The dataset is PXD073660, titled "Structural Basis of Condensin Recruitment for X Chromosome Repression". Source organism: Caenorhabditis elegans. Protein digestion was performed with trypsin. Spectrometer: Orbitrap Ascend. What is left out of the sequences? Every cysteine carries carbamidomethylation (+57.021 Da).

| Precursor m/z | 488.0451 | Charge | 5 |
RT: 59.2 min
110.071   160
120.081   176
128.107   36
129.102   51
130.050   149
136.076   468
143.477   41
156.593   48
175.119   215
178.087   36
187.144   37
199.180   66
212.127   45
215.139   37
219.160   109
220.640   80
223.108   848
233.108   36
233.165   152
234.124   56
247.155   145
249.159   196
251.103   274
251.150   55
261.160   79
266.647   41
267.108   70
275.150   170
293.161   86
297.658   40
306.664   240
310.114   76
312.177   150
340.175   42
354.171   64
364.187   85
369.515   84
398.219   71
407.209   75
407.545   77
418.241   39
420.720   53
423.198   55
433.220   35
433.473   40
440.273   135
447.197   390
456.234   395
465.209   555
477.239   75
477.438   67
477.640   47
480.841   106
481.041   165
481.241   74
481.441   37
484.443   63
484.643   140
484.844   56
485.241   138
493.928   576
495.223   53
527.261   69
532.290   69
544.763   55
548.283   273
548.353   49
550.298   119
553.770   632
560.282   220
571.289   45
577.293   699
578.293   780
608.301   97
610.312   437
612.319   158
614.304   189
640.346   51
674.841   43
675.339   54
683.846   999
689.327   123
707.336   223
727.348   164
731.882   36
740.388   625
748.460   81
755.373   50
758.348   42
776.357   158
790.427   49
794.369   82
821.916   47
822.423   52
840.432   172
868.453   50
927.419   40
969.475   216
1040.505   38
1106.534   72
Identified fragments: 175.119 = y1+, 312.177 = y2+, 156.593 = y2++, 440.273 = y3+, 220.640 = y3++, 612.319 = y5+, 306.664 = y5++, 727.348 = y6+, 840.432 = y7+, 420.720 = y7++, 969.475 = y8+, 485.241 = y8++, 1106.534 = y9+, 553.770 = y9++, 369.515 = y9+++, 610.312 = y10++, 407.209 = y10+++, 683.846 = y11++, 456.234 = y11+++, 740.388 = y12++, 493.928 = y12+++, 821.916 = y13++, 548.283 = y13+++, 577.293 = y14+++, 293.161 = b2+, 465.209 = b4+, 233.108 = b4++, 578.293 = b5+, 707.336 = b6+, 354.171 = b6++, 794.369 = b7+, 212.127 = y3-NH3++, 297.658 = y5-H2O++, 822.423 = y7-H2O+, 544.763 = y9-H2O++, 674.841 = y11-H2O++, 675.339 = y11-NH3++, 731.882 = y12-NH3++, 275.150 = b2-H2O+, 447.197 = b4-H2O+, 560.282 = b5-H2O+, 689.327 = b6-H2O+, 776.357 = b7-H2O+, 128.107 = a1+, 550.298 = a5+, 484.443 = parent-H2O^5, 484.643 = parent-NH3^5, 223.108 = internal SY-CO, 233.165 = internal IF-CO, 251.103 = internal SY, 251.150 = internal LH, 261.160 = internal IF, 267.108 = internal HE, 310.114 = internal HGD, 364.187 = internal SYI, 398.219 = internal FLH, 423.198 = internal HGDL, 495.223 = internal HELD, 527.261 = internal FLHE, 110.071 = imm H, 120.081 = imm F, 136.076 = imm Y, 407.545 = y10+++ M+1, 484.844 = parent-NH3^5 M+1
Match: (ac)-IHGDLESYIFLHELDGDKHR, probability 0.60
Neutral mass: 2435.189 Da